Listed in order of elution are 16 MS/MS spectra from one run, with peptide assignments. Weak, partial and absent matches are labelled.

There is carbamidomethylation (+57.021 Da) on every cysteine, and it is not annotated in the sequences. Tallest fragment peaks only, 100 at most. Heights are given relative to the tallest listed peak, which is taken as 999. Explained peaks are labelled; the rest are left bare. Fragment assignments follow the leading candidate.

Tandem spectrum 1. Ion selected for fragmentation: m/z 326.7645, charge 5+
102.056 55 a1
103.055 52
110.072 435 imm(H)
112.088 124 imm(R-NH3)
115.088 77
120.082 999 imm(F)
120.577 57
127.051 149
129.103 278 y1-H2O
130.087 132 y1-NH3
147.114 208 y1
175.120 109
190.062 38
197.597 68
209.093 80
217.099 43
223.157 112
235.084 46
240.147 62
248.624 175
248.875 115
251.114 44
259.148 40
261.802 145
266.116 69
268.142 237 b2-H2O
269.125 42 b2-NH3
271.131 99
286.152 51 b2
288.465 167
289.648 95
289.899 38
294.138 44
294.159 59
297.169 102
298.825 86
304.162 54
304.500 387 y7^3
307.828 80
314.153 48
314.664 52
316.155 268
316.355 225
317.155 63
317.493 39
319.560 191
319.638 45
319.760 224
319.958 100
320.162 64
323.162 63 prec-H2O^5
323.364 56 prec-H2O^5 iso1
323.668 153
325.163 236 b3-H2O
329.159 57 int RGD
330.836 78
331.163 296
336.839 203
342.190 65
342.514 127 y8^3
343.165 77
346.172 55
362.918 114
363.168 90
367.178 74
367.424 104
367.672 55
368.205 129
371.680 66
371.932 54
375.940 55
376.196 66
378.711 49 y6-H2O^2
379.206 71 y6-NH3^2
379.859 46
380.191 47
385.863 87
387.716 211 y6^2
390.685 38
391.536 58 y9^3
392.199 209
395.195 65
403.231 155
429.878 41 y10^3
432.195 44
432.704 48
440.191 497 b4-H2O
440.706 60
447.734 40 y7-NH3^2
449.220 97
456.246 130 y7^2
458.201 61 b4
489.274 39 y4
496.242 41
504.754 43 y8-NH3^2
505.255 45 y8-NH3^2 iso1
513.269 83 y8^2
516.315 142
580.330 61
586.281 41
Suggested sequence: ERGDFNHERGERK - 99%

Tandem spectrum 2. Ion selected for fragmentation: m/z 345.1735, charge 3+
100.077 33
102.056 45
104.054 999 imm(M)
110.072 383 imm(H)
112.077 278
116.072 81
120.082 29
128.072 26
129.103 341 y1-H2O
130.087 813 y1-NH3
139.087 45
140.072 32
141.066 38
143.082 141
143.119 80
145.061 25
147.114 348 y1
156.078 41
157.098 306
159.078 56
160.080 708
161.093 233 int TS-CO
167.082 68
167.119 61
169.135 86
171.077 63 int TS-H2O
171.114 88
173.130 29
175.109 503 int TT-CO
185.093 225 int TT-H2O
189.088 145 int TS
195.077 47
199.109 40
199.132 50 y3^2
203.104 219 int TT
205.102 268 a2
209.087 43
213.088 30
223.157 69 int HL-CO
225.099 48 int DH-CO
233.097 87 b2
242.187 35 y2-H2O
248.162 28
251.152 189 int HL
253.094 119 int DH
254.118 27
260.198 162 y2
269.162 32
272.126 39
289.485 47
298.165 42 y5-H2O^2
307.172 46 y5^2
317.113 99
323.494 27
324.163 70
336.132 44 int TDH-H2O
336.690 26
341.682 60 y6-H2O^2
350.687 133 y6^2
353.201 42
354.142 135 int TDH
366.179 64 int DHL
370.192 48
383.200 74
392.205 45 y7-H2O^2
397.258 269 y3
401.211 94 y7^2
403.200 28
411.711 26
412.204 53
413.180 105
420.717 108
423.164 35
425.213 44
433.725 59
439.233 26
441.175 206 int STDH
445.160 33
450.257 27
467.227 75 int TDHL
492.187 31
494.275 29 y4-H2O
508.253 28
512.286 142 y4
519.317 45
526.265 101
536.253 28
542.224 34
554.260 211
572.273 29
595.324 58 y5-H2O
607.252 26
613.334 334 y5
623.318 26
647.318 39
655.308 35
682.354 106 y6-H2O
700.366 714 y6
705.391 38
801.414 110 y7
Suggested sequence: MTTSTDHLK - 99%

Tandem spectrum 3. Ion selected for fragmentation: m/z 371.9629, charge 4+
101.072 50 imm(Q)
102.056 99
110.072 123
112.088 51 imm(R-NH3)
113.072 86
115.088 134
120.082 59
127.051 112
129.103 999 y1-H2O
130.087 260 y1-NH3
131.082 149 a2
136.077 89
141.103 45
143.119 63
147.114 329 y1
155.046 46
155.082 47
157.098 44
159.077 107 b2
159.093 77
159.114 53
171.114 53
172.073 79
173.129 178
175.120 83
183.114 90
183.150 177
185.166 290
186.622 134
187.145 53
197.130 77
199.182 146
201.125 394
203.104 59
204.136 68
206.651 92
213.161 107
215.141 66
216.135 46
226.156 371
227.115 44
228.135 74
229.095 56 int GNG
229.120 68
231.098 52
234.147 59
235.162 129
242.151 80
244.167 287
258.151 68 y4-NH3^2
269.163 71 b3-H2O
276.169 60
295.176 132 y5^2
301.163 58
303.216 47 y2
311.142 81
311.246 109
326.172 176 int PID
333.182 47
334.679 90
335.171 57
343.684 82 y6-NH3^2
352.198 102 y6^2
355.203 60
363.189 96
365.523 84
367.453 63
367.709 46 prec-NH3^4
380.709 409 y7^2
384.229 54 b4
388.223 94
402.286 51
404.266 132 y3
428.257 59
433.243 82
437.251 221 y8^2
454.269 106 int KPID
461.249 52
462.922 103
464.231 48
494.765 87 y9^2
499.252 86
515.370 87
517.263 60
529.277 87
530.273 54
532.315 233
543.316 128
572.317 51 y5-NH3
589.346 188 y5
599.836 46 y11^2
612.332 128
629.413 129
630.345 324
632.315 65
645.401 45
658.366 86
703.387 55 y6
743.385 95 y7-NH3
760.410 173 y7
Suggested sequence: GTKPIDLGNGQTRK - 99%

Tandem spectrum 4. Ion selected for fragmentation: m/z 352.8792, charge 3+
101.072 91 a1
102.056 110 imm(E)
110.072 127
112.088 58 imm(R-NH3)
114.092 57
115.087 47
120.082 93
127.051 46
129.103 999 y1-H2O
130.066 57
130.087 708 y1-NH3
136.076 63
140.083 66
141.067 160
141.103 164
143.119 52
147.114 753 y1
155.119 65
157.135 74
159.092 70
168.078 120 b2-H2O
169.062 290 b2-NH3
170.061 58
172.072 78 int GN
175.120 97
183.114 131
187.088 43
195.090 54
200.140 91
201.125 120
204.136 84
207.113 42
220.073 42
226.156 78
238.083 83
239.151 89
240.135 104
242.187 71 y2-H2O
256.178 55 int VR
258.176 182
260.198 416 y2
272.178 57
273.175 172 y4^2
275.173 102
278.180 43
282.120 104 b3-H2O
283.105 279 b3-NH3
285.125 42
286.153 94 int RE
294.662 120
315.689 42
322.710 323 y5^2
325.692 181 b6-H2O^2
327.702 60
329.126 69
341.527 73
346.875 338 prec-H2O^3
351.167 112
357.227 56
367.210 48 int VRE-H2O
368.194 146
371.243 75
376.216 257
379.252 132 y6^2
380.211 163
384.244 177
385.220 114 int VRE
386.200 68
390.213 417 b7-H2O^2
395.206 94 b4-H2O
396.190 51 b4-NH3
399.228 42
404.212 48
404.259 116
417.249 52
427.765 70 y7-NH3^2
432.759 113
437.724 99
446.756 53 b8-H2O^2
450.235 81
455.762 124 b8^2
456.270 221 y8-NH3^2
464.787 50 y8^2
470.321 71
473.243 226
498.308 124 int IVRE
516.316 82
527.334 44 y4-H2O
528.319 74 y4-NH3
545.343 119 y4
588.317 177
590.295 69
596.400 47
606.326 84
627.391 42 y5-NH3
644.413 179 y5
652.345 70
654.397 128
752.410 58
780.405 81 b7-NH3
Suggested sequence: QGNIVRELK - 99%

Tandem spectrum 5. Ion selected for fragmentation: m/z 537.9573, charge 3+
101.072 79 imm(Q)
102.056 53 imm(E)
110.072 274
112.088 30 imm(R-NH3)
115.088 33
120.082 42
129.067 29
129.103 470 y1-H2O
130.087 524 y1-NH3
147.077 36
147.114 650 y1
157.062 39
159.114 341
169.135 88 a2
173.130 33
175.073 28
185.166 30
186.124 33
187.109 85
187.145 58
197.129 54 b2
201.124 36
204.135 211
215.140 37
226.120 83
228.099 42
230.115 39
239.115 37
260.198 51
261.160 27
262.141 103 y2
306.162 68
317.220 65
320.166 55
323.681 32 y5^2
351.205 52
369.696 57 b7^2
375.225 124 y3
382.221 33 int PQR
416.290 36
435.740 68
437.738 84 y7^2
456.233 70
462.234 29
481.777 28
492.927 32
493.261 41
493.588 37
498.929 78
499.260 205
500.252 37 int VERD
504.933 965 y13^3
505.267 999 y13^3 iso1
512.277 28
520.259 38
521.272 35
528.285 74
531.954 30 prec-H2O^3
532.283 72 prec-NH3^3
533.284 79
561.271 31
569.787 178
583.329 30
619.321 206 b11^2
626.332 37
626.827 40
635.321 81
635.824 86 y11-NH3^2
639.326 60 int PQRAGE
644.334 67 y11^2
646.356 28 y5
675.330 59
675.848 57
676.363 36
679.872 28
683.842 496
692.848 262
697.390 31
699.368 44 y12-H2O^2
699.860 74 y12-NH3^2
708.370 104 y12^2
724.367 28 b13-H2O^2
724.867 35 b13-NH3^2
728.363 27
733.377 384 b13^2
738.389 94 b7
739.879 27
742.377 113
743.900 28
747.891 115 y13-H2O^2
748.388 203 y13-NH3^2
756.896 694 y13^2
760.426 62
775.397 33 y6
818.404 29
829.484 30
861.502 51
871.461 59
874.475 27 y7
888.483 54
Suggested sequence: VPQRAGEVERDLDK - 99%

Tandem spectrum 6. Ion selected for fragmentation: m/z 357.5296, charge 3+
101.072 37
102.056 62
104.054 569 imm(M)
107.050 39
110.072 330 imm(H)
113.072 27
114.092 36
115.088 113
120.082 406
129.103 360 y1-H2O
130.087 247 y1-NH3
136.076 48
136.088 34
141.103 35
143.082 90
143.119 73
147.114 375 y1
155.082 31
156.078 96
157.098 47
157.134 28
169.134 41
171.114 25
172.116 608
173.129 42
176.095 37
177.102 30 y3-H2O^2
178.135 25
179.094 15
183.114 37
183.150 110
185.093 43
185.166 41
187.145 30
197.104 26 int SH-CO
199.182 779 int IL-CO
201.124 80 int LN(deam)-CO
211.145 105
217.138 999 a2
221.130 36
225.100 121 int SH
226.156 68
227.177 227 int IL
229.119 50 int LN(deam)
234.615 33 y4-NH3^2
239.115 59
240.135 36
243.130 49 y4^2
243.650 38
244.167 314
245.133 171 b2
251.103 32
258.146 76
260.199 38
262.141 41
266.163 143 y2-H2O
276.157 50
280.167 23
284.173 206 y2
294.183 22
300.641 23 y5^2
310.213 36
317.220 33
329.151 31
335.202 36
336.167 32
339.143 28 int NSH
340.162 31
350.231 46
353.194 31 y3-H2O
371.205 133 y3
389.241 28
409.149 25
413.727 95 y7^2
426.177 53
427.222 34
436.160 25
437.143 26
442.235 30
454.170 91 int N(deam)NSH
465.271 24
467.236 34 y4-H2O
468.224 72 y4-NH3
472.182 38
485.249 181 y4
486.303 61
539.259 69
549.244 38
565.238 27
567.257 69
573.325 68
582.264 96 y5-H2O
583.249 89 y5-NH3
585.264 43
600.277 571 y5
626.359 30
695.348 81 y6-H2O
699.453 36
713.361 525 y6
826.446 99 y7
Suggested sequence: MILLN(deam)NSHK - 99%

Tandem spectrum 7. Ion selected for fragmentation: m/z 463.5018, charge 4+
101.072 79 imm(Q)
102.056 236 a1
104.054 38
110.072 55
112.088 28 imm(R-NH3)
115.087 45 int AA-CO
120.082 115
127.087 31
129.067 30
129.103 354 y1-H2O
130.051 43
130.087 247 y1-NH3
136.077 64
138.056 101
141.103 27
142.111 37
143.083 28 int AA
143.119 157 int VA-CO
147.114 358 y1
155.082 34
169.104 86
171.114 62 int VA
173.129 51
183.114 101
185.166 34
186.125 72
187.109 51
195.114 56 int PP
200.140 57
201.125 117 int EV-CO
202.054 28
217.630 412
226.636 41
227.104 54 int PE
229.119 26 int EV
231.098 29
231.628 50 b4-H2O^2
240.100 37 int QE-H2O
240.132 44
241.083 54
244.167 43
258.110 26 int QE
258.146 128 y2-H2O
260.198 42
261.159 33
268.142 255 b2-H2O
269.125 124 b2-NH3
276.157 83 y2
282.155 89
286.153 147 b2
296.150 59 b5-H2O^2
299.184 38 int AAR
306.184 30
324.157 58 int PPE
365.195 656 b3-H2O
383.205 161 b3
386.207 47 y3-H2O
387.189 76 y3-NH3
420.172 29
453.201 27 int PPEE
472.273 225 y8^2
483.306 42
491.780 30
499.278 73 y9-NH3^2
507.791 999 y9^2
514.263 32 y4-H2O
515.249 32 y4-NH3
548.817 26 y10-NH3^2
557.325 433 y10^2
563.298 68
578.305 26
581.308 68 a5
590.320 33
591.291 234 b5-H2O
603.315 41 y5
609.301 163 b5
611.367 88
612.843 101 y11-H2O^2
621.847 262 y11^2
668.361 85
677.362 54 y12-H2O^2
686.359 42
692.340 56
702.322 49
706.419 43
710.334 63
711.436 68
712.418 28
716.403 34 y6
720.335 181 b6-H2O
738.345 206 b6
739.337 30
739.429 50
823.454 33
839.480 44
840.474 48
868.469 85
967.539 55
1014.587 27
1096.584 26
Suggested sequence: ERPPEEVAARLAQQEK - 99%

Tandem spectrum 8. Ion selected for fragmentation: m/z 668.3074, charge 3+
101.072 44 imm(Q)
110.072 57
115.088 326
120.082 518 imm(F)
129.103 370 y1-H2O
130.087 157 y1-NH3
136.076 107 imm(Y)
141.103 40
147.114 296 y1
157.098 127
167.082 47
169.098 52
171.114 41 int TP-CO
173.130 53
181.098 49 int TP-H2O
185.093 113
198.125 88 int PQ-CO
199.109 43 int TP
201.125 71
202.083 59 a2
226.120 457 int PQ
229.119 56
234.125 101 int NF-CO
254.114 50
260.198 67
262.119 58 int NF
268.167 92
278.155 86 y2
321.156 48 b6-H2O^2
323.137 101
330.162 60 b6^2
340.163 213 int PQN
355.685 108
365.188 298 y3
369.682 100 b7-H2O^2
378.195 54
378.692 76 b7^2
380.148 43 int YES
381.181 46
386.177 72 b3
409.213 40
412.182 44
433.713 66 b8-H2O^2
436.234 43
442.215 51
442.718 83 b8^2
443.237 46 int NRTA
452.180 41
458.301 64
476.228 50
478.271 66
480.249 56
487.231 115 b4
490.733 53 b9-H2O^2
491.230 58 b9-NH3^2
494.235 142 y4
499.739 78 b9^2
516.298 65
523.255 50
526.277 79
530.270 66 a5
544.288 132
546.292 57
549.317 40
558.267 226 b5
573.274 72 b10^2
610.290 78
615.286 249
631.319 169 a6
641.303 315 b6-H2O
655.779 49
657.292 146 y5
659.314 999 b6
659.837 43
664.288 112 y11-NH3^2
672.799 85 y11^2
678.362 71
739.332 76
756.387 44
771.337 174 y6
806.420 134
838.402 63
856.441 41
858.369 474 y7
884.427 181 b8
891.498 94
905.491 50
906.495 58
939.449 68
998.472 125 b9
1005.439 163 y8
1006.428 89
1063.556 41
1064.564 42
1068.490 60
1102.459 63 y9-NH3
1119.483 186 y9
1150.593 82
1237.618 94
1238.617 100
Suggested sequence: DNRTATPQNFSNYESMK - 99%

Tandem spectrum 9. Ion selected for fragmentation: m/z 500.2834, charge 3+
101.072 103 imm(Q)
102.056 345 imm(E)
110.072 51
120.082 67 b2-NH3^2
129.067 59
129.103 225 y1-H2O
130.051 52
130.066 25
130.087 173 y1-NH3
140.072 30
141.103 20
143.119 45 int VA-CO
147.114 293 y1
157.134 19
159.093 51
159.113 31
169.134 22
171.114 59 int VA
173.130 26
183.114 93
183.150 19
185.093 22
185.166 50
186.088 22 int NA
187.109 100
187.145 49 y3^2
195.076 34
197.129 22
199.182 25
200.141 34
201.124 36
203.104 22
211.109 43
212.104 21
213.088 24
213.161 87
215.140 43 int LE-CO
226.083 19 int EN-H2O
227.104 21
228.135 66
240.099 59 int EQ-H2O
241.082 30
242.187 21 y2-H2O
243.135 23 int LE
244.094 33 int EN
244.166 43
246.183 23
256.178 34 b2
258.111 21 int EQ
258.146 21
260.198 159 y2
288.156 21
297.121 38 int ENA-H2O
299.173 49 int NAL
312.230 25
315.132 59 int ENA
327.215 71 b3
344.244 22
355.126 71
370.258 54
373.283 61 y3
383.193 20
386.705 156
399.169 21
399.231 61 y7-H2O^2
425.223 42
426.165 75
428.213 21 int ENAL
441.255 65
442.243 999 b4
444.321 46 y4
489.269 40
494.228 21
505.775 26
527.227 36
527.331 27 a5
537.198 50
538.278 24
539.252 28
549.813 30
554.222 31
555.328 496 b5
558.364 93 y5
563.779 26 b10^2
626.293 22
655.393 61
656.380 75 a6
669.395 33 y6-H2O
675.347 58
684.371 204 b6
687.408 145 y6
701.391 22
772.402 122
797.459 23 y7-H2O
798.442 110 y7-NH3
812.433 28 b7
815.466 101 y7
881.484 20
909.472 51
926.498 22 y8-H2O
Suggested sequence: RVADLEQENALLK - 99%

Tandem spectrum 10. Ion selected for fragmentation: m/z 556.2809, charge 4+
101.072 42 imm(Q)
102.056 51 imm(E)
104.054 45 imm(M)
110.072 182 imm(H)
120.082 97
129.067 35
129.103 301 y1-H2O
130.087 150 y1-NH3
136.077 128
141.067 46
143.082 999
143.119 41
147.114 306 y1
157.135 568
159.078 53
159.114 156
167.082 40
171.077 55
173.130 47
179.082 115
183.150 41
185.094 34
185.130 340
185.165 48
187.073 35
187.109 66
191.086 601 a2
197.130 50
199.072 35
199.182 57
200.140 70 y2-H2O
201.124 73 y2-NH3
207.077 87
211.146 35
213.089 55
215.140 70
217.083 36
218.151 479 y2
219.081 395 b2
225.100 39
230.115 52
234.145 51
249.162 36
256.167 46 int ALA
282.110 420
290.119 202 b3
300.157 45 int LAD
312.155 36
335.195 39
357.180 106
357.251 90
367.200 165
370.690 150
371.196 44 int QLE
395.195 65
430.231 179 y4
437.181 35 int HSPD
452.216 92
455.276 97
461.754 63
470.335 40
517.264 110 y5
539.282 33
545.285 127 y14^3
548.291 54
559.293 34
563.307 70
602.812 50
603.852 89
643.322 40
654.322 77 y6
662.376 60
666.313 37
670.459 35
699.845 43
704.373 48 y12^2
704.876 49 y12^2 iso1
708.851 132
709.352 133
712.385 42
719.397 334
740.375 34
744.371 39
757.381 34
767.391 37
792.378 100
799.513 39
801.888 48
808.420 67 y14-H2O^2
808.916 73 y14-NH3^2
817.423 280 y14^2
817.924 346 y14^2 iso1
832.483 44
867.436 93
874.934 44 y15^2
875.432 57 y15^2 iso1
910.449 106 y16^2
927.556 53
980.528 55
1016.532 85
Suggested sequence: SMALADPENRQLEIHSPDAK - 99%

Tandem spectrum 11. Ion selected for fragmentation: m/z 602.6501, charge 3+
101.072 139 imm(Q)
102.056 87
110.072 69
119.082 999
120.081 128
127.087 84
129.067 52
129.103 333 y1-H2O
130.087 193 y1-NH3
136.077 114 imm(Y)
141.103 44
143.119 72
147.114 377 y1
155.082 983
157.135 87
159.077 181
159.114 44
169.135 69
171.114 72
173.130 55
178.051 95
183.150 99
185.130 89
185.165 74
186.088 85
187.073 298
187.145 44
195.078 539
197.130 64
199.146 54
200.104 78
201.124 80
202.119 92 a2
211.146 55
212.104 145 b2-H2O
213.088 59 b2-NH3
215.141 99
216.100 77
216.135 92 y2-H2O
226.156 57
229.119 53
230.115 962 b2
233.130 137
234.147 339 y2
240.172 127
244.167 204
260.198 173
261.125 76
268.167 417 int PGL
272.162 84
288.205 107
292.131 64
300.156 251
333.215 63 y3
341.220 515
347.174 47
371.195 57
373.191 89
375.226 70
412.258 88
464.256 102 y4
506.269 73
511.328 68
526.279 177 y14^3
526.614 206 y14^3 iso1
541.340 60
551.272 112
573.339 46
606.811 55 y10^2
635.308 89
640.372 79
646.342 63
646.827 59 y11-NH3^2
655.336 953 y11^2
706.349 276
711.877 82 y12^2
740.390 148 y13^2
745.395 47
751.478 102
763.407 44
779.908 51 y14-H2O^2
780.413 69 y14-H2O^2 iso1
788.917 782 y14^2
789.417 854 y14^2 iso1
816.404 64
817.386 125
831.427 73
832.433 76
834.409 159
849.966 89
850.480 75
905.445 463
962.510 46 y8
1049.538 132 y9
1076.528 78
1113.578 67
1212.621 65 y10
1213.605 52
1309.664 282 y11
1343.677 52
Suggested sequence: TQPGLPYSQVRDMVSK - 99%

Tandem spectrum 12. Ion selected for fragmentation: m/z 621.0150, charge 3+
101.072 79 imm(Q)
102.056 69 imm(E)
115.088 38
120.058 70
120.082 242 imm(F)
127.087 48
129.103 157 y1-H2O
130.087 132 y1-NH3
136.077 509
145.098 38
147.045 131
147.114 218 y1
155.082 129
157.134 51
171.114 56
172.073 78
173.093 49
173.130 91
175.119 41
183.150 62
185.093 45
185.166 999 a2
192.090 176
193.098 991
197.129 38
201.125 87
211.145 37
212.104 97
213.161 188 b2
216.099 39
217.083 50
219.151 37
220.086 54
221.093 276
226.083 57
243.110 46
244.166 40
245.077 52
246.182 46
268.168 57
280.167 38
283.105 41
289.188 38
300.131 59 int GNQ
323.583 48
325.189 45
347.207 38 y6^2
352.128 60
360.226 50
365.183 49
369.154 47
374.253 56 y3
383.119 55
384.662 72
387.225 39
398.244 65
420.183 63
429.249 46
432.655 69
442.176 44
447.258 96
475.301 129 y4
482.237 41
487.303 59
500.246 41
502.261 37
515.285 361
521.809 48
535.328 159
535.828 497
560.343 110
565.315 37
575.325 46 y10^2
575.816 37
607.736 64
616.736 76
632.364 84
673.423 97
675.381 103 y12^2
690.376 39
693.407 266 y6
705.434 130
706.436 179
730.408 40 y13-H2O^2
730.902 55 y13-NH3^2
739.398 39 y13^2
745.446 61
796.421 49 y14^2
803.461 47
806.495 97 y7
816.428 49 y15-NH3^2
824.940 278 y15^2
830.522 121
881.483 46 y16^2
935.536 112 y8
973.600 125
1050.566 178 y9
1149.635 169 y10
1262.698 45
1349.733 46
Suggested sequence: VIGNQSLVN(deam)ELAFTARK - 99%

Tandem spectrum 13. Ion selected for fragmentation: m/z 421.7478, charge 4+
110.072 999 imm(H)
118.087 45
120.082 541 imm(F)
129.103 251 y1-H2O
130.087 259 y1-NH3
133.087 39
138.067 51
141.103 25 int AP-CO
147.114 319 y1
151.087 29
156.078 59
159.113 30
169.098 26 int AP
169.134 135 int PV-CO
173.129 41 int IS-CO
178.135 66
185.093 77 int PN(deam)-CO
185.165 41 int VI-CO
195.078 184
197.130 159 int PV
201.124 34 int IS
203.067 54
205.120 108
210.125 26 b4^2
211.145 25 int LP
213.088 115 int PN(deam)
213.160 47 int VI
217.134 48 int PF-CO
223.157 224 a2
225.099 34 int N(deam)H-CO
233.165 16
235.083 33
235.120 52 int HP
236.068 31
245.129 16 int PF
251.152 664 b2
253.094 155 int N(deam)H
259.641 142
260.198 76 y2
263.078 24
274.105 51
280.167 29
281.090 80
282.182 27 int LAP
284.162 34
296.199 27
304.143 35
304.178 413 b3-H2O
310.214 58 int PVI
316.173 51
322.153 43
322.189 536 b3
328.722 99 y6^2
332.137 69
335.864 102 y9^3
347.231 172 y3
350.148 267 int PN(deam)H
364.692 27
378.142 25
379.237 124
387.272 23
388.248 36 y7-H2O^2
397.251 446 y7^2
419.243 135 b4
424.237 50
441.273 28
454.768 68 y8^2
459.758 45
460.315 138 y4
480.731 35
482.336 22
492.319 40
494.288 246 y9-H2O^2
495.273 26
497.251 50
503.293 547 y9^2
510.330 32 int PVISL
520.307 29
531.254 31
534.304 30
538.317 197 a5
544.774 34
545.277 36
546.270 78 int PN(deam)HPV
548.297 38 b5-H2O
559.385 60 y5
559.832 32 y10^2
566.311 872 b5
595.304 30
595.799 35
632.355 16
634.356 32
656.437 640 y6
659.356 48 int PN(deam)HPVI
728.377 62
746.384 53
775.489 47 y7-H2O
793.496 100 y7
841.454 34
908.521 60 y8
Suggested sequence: HLAPFLPN(deam)HPVISLK - 99%

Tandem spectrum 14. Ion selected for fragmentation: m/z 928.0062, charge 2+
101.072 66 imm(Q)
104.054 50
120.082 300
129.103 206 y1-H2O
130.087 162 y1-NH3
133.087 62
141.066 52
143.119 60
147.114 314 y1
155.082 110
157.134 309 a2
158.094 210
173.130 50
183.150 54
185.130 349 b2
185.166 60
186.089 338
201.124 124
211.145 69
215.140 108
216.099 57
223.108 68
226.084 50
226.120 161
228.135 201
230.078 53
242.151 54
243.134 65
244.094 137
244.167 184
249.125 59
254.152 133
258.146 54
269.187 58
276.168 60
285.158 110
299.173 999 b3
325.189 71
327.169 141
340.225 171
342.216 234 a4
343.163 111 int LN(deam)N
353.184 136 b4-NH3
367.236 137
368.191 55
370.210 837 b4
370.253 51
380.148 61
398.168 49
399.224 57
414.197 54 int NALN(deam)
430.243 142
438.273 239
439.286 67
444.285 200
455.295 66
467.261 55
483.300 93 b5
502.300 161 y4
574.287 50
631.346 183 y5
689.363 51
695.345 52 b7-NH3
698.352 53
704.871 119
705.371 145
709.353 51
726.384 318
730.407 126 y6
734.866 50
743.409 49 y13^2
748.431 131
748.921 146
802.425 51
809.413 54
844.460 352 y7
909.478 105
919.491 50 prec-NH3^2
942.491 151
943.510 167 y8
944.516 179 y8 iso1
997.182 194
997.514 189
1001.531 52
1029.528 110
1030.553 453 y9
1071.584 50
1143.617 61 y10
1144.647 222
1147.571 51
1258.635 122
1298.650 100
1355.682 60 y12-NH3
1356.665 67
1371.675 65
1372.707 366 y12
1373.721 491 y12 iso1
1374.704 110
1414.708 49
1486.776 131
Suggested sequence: ALNALN(deam)NLSVNVENQIK - 55% or ALNALNN(deam)LSVNVENQIK - 45%
The fragments leave the site open.

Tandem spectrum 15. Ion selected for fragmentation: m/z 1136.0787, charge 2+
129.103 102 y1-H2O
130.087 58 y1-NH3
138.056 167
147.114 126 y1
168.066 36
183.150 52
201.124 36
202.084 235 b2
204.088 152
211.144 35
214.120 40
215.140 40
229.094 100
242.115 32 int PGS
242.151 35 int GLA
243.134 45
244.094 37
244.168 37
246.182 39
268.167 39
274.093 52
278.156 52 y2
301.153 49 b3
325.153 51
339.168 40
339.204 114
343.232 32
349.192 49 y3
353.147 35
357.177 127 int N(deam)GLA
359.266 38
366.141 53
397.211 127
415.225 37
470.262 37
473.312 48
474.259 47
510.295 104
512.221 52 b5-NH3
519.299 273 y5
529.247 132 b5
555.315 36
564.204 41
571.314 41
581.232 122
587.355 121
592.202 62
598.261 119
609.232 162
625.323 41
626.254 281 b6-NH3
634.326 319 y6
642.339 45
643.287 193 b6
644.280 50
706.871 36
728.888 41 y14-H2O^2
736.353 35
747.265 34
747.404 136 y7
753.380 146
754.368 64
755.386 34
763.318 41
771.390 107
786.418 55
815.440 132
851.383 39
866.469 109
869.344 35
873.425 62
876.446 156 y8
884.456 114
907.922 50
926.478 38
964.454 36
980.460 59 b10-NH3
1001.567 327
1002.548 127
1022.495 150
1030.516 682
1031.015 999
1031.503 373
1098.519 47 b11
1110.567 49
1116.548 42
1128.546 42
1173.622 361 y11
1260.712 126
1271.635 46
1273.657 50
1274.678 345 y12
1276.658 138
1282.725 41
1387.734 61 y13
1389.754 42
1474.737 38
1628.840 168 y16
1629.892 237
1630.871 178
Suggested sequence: SNVNNNPGSITPTVELN(deam)GLAMK - 99%

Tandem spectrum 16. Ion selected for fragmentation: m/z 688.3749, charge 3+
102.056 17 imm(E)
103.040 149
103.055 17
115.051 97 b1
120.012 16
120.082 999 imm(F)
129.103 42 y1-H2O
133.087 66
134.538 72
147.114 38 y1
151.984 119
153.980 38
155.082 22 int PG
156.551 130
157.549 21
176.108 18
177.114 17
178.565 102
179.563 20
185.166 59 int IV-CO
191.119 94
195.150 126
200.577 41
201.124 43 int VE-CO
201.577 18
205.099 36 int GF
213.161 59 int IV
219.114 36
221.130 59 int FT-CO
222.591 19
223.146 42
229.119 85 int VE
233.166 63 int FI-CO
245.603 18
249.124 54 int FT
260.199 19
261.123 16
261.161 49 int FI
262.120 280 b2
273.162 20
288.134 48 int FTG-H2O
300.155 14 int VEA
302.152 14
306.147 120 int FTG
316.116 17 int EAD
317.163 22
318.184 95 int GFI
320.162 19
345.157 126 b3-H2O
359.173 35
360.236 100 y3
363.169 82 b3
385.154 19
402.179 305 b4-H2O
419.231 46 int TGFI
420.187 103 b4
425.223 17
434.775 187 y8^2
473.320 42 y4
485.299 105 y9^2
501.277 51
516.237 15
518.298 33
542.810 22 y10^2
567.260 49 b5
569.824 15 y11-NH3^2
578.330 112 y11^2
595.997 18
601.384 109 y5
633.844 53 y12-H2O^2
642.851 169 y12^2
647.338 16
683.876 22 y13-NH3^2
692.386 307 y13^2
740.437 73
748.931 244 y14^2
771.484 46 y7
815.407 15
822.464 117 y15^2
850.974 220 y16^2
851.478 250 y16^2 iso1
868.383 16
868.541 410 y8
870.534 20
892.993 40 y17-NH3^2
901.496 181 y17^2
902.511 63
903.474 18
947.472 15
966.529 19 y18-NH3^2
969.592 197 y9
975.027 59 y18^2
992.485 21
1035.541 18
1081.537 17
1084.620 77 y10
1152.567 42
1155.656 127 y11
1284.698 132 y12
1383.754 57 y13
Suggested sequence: (carb)-AFTGFIVEADTPGIQIGRK - 99%

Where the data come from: Taxon: Homo sapiens. Digestion of the proteins employed trypsin. Fragmentation method: HCD.